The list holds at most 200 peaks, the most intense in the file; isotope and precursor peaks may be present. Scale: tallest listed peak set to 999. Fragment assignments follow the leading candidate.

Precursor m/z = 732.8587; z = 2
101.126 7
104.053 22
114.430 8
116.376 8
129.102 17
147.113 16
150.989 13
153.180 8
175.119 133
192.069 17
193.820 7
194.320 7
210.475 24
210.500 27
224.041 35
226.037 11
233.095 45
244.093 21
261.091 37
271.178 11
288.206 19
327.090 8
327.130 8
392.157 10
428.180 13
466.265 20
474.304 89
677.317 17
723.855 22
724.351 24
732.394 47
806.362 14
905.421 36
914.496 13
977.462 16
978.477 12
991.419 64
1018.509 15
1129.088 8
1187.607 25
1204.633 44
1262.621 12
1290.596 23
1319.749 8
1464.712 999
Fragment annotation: 175.119 -> y1, 288.206 -> y2, 474.304 -> y4, 466.265 -> y8(2+), 1204.633 -> y11, 261.091 -> b2, 991.419 -> b9, 1290.596 -> b12, 271.178 -> y2-NH3, 914.496 -> y8-NH3, 1187.607 -> y11-NH3, 233.095 -> a2, 723.855 -> p-H2O(2+), 724.351 -> p-NH3(2+), 1464.712 -> p, 104.053 -> immonium M
Call: MESGESVRDSVIR
Estimated probability: 0.90
Alternative assignments: none found
Mods: none
Mass error: -0.7 ppm
Share of listed intensity explained: 78%
Bonds covered: 5 of 12
Protein: Uncharacterized Nudix hydrolase YvcI (yvcI, O06972)
Position in protein: 36-48

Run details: Sample origin: Bacillus subtilis subsp. subtilis str. 168. The sample: strain: 168. Peptides were produced with trypsin as the protease. Instrument used: Q Exactive.